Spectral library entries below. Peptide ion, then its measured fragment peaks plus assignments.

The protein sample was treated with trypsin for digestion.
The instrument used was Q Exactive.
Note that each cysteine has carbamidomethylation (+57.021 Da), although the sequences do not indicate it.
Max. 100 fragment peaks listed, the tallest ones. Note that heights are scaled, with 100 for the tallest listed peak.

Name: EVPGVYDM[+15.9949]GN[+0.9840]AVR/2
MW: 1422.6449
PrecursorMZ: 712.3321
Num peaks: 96
130.086 17
136.075 46 imm Y
143.081 17
143.117 55
147.112 27
155.081 69
171.112 38
175.118 100 y1
183.112 17
199.180 63
201.123 58 a2
214.235 42
215.138 26
216.097 23
226.154 27
229.117 21 b2
230.076 22
254.149 55 int. VPG
258.108 20
289.160 25
302.775 6
310.187 19
326.145 6
327.128 17
327.214 22 y3-H2O
329.145 16
345.223 70 y3
355.123 18
389.216 21
399.150 7
417.212 6 int. PGVY
424.146 6
434.258 4
442.155 6
444.185 6
457.242 4
458.308 21
460.250 6 y4
471.701 7 y8++
473.742 5
507.229 10
517.272 12 y5
532.237 15 int. PGVYD
535.309 20
545.271 6
549.313 23
566.274 34 y11-CH4SO++
598.272 96 y11++
600.307 28 y6-CH4SO
612.381 13
616.311 12
664.306 31 y6
676.383 10
681.896 11
682.395 21
690.904 33
699.412 24
703.401 56
715.332 33 y7-CH4SO
732.339 84
763.414 22
779.331 53 y7
803.374 29
807.462 6
808.427 13
813.453 19
844.419 4
877.455 20
878.386 37
879.406 12
899.475 8
900.487 38
903.455 15
917.421 38
942.392 55 y8
964.489 25
965.480 16
987.519 48
1005.499 19
1018.463 22
1034.486 23 y10-CH4SO
1035.506 15
1036.522 24
1051.517 35
1076.529 16
1098.482 17 y10
1105.495 27
1131.547 20
1146.569 12
1147.573 36
1180.590 12
1195.547 29 y11
1196.556 51
1235.549 5
1252.563 26
1309.643 4
Reliability: 0.99

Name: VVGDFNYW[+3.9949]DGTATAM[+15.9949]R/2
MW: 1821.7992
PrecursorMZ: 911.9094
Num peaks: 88
130.086 15
136.075 50 imm Y
147.113 21
155.081 16
157.133 15
169.097 16
171.149 81 a2
175.119 75 y1
185.128 15
199.143 42 b2
200.103 14
201.123 35
215.139 15
229.118 14
235.107 21
242.149 18
243.133 14
262.118 22
272.123 26 int. VGD
278.112 14
302.771 20
313.189 6
320.123 7 int. GDF
322.153 8 y2
325.185 14
326.169 7
361.186 6
371.191 28 b4
391.196 18
393.190 19 y3
414.144 6
415.231 6
417.138 6
419.191 14 int. VGDF
430.239 15 y4-CH4SO
473.237 5
488.217 7
490.264 7
494.237 19 y4
494.953 5
501.277 23 y5-CH4SO
516.206 8
533.235 5
555.347 7
556.298 5
557.355 15
565.274 17 y5
587.283 14
597.230 14
602.324 7 y6-CH4SO
604.825 18
632.322 5
659.345 67 y7-CH4SO
666.322 6 y6
696.296 5
723.344 64 y7
774.372 53 y8-CH4SO
777.352 8 b7-H2O
803.440 7
838.368 54 y8
849.441 6
889.962 7
902.451 5
903.441 6
947.416 8
964.444 100 y9-CH4SO
1002.484 7
1010.434 6 y9-H2O
1011.423 23 y9-NH3
1014.536 6
1028.442 82 y9
1053.589 8
1054.585 23
1102.570 5
1111.589 7
1127.511 67 y10-CH4SO
1145.595 5
1191.505 46 y10
1208.644 94
1241.549 43 y11-CH4SO
1279.678 14
1288.527 7 y11-NH3
1305.549 37 y11
1326.629 8
1388.619 22 y12-CH4SO
1452.608 7 y12
1560.670 35 y14-CH4SO
1624.661 16 y14
Reliability: 0.90

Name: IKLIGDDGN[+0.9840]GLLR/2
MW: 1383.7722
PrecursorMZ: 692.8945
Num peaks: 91
130.086 18
136.076 50
143.118 18
147.112 22
169.133 28
175.119 66 y1
185.128 20
185.165 18
197.128 20
199.180 64 int. LI-CO
201.123 24
214.110 25
214.123 13
215.139 19
227.175 39 int. LI
228.133 14
229.118 15
242.186 49 b2
270.180 40
288.202 16 y2
300.155 14
302.771 4
306.144 17
312.154 17
315.165 4
326.170 4
337.259 15 b3-H2O
355.270 48 b3
373.218 20
383.264 29
403.227 3
413.203 3
458.308 74 y4
468.353 4 b4
469.175 10
481.996 3
484.279 3
486.339 8
499.250 14
527.323 3
555.319 8
556.310 3 y5-NH3
573.335 10 y5
585.300 22
587.520 3
630.356 75 y6
636.351 30 y12++
670.410 13
671.418 14
686.346 14
727.370 8 y7-H2O
741.379 3
745.383 49 y7
771.464 4
772.461 9
780.392 3
783.361 9
785.412 3
787.419 4
801.370 32
814.390 3
814.477 4
817.396 4
821.935 3
843.501 3
858.468 8
860.408 15 y8
899.425 3 y9-H2O
899.518 9
900.445 4
900.520 20
917.429 100 y9
965.514 24
970.555 4
971.560 18
972.531 4
1002.489 4
1017.486 4
1029.593 3
1030.515 72 y10
1052.563 3
1057.562 9
1078.602 5
1086.591 16
1126.582 4 y11-NH3
1130.637 4
1139.603 3
1143.460 3
1143.600 81 y11
1156.614 8
1157.619 29
Reliability: 0.99